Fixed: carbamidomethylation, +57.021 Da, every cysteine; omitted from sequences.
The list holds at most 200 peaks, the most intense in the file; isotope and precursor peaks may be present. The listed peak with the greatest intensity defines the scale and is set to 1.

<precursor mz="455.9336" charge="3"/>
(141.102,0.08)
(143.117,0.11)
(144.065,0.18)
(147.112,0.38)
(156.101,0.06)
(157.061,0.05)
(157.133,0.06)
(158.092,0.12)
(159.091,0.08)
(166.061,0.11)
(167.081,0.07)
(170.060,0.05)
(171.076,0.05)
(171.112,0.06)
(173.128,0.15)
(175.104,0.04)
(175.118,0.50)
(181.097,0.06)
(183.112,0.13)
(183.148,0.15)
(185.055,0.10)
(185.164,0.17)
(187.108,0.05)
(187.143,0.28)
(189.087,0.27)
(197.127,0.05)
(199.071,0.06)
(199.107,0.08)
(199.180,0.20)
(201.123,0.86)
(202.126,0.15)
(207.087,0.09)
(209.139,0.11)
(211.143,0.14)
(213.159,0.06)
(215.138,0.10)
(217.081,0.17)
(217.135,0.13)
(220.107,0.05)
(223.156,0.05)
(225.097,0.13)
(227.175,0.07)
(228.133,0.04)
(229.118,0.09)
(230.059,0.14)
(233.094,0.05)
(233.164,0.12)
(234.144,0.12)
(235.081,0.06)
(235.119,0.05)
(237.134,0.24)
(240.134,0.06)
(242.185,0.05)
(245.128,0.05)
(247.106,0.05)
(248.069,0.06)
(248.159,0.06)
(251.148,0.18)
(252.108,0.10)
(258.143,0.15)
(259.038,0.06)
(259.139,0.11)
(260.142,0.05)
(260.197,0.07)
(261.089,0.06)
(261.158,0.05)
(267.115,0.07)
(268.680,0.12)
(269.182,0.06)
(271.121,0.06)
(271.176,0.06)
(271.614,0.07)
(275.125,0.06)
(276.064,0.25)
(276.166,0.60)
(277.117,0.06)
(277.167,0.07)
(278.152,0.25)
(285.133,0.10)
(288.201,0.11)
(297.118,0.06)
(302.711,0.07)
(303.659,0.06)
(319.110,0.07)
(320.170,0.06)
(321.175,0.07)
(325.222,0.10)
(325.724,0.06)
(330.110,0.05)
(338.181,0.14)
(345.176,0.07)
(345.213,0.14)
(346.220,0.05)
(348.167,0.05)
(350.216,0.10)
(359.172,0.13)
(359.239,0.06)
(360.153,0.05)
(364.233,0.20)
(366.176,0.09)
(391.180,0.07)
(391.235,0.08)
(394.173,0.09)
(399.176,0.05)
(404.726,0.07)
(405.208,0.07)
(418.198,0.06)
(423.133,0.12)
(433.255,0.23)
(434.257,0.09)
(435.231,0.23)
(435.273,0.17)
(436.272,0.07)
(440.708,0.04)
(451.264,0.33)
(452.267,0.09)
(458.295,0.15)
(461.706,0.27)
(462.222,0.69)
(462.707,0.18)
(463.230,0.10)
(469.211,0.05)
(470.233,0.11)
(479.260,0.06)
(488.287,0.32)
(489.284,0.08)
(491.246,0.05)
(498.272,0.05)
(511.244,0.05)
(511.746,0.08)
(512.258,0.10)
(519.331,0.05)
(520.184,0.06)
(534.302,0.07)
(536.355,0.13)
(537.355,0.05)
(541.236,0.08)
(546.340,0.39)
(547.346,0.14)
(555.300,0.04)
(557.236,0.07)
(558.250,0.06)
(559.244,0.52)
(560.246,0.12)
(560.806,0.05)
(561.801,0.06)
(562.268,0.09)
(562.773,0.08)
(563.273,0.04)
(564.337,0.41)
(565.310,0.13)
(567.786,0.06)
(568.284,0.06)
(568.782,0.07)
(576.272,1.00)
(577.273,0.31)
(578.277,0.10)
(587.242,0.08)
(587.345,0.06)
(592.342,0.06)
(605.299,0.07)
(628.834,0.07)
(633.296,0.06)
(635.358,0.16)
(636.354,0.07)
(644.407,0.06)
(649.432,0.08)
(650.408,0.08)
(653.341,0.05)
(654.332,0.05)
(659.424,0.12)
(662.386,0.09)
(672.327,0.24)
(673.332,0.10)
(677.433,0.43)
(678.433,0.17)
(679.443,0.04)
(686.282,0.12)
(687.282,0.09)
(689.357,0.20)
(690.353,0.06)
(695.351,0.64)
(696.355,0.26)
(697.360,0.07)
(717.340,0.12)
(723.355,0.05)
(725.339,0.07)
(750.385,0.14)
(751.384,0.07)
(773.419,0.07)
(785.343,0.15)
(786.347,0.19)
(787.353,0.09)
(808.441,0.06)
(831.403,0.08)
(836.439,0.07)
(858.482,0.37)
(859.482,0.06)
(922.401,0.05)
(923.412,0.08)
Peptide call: ILHSILLNGETR
Est. probability: 99%
Modifications: none; Formula: C60H104N18O18; Monoisotopic mass: 1364.7776 Da; Intensity explained: 27%; Measured neutral mass: 1364.779 Da; Order taken from the database: N8-G9
Ion assignments: {"158.092": "y1-17", "175.118": "y1", "199.180": "a2", "227.175": "b2", "259.139": "y2-17", "260.142": "y2-17 iso1", "276.166": "y2", "277.167": "y2 iso1", "320.170": "internal LHS-18", "338.181": "internal LHS", "364.233": "b3", "405.208": "y3", "433.255": "b4-18", "434.257": "b4-18 iso1", "451.264": "b4", "452.267": "b4 iso1", "546.340": "b5-18", "547.346": "b5-18 iso1", "559.244": "y5-17", "560.246": "y5-17 iso1", "561.801": "y10-17^2", "576.272": "y5", "577.273": "y5 iso1", "578.277": "y5 iso2", "659.424": "b6-18", "672.327": "y6-17", "673.332": "y6-17 iso1", "677.433": "b6", "678.433": "b6 iso1", "689.357": "y6"}
Likely also present: DLLVHVEYCSK [z=3] - y1 147.112, b2 229.118, y2 234.144, y3 394.173, y4 557.236, y5 686.282, y6 785.343, y7 922.401

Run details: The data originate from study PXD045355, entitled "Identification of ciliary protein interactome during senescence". The analysed material came from Homo sapiens. The sample: strain: RPTEC/TERT1; material: renal proximal tubular epithelial cells; genotype: APEX2 only; extract: streptavidin enrichment of biotinylated proteins. Proteolysis: trypsin. Instrument for these spectra: Q Exactive.